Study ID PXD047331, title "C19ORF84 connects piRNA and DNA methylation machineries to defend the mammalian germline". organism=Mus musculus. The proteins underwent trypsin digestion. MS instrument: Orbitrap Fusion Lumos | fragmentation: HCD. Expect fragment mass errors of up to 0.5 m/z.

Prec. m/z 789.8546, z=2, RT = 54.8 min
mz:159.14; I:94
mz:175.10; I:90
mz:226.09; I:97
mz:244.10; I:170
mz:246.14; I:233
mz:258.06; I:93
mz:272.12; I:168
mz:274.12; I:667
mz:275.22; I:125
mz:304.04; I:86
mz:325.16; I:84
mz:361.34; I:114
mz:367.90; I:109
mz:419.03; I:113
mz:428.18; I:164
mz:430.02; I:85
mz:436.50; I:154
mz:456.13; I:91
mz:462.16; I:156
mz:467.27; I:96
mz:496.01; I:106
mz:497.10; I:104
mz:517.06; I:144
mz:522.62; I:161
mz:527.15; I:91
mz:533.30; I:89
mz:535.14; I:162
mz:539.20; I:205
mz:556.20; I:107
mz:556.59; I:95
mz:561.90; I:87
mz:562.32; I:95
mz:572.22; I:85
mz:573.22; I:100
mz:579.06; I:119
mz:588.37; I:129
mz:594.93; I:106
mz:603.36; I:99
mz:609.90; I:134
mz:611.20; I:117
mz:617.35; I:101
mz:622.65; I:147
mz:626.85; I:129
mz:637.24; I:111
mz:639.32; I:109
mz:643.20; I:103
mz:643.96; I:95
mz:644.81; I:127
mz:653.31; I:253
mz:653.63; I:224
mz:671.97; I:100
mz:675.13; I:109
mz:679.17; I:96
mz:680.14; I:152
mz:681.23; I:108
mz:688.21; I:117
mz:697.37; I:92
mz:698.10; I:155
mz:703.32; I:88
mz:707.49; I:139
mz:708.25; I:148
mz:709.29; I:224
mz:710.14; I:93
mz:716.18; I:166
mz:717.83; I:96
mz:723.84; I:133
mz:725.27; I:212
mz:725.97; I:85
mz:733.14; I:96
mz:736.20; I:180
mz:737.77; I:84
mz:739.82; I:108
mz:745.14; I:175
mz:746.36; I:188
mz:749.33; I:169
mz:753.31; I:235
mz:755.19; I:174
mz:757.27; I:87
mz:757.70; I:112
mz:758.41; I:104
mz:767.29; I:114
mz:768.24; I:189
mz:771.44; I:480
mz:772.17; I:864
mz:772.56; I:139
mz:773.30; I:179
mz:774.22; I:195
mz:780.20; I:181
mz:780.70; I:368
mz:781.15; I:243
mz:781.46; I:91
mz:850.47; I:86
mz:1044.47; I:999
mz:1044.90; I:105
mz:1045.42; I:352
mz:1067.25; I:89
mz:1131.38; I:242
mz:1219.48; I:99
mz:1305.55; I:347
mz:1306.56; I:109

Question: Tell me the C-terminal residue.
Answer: R = arginine.

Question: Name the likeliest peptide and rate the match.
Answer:
1. SWSSSPEDDSTKPR, probability 99%

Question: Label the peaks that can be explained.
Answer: 159.14 Imm-W; 175.10 y1; 246.14 a2; 272.12 y2; 274.12 b2; 430.02 b4-H2O; 517.06 b5-H2O; 535.14 b5; 588.37 y5; 609.90 y11 2+; 703.32 y6; 780.70 p-H2O 2+; 1044.47 y9; 1131.38 y10; 1305.55 y12; 1306.56 y12 isotope